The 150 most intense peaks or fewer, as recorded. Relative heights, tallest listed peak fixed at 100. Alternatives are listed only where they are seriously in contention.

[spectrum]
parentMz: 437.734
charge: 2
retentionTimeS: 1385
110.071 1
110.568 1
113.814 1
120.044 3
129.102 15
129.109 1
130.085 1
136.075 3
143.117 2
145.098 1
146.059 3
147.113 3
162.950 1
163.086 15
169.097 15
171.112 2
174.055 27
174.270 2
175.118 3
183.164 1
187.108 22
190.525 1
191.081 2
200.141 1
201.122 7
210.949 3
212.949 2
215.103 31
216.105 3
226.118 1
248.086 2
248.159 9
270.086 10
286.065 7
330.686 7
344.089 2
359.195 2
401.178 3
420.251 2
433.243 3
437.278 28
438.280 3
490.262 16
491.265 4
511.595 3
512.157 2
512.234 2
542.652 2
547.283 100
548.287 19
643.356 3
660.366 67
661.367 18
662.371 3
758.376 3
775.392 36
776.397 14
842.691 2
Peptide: VDIGGGQTK
Estimated confidence: very high, 99%
Modified residues: none
Formula: C36H63N11O14
Monoisotopic mass: 873.4556 Da
Explained intensity: 69%
Protein's organism: Homo sapiens
Observed mass: 873.453 Da
Residues the ladder does not order: G6-Q7
Peaks accounted for: {"147.113": "y_1+", "248.159": "y_2+", "433.243": "y_4+", "490.262": "y_5+", "547.283": "y_6+", "660.366": "y_7+", "330.686": "y_7++", "775.392": "y_8+", "215.103": "b_2+", "129.102": "y_1-H2O+", "130.085": "y_1-NH3+", "359.195": "y_3-NH3+", "187.108": "a_2+", "143.117": "int(IG-CO)", "171.112": "int(IG)", "216.105": "b_2+ isotope", "491.265": "y_5+ isotope", "548.287": "y_6+ isotope", "661.367": "y_7+ isotope", "662.371": "y_7+ 2nd isotope", "776.397": "y_8+ isotope"}

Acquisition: Species of origin: Homo sapiens. Precursor fragmentation: HCD.